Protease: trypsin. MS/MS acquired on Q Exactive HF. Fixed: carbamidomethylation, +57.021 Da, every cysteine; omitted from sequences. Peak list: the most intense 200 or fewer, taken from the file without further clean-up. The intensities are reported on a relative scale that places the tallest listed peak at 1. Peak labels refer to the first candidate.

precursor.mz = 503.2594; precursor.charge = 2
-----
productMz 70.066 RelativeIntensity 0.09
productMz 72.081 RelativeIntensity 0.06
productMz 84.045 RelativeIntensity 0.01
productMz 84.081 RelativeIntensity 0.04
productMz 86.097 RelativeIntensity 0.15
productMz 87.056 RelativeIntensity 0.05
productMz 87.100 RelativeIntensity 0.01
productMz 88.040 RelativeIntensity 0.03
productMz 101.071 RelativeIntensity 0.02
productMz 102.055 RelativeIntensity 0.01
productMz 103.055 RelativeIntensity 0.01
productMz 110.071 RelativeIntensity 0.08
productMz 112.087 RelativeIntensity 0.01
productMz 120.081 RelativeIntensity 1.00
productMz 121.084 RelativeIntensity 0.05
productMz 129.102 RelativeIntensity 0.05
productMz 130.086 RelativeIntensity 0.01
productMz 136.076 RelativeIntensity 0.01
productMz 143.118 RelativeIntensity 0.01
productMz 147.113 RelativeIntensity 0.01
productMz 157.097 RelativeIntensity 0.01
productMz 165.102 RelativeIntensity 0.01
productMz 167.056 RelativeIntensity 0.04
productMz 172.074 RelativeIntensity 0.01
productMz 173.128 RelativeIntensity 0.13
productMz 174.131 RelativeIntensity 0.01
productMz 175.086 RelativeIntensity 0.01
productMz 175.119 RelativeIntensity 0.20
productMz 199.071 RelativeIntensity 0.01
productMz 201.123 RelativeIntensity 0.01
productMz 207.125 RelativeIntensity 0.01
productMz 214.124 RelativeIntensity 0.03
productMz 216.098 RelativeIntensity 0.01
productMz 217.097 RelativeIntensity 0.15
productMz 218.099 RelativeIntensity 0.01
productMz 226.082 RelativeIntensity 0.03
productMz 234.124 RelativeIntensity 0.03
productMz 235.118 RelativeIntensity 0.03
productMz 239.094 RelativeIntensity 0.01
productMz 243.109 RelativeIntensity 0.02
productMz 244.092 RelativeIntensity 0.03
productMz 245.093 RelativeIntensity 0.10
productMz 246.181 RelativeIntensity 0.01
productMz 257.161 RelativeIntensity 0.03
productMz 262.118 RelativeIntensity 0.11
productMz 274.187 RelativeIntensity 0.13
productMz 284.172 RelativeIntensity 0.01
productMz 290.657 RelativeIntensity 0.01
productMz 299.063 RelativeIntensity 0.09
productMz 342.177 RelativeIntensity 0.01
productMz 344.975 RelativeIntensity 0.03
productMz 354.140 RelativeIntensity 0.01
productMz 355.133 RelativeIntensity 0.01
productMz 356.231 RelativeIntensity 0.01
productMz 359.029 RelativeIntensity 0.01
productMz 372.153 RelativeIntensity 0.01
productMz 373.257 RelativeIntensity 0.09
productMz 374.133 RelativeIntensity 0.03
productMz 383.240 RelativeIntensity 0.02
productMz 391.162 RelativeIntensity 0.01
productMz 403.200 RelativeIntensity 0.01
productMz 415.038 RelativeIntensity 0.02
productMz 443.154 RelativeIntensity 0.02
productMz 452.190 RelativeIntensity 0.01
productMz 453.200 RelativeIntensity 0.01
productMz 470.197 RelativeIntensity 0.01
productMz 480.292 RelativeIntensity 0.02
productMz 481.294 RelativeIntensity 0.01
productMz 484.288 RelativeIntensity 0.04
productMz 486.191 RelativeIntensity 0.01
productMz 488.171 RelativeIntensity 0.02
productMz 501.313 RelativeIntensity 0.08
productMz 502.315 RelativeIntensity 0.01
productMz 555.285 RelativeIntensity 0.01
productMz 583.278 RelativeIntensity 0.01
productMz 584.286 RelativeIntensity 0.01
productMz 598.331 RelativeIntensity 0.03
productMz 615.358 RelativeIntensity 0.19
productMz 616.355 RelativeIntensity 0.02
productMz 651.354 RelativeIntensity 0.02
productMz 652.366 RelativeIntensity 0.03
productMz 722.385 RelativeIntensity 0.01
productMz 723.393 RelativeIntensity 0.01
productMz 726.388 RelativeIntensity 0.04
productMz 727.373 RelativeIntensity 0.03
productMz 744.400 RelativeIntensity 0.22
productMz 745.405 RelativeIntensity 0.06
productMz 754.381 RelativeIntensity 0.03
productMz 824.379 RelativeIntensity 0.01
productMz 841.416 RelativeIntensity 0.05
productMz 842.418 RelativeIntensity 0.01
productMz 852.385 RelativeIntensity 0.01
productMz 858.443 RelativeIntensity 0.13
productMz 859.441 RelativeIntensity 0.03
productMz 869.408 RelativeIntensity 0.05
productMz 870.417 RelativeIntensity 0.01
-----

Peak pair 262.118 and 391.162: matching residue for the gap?
The residue matching the gap of 129.044 is glutamate (E), residue mass 129.043.

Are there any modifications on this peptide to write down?
No, none to report.

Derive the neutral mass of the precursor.
Computed: 1004.504 Da. Method: (m/z − 1.00728) × 2.

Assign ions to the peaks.
m/z 72.081: V immonium
m/z 84.045: E-H2O immonium
m/z 87.056: N immonium
m/z 101.071: Q immonium
m/z 102.055: E immonium
m/z 112.087: R-NH3 immonium
m/z 120.081: F immonium
m/z 121.084: F immonium M+1
m/z 175.119: y1
m/z 216.098: int. NE-CO
m/z 226.082: int. NE-H2O
m/z 234.124: a2
m/z 243.109: int. NQ
m/z 244.092: int. NE
m/z 245.093: b2-NH3
m/z 257.161: y2-NH3
m/z 262.118: b2
m/z 274.187: y2
m/z 342.177: int. NQV
m/z 354.140: int. ENQ-H2O
m/z 356.231: y3-NH3
m/z 372.153: int. ENQ
m/z 373.257: y3
m/z 374.133: b3-NH3
m/z 391.162: b3
m/z 484.288: y4-NH3
m/z 486.191: int. NENQ
m/z 501.313: y4
m/z 502.315: y4 M+1
m/z 598.331: y5-NH3
m/z 615.358: y5
m/z 726.388: y6-H2O
m/z 727.373: y6-NH3
m/z 744.400: y6
m/z 745.405: y6 M+1
m/z 841.416: y7-NH3
m/z 842.418: y7-NH3 M+1
m/z 858.443: y7
m/z 859.441: y7 M+1

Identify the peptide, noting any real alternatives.
1. FNENQVVR (99%)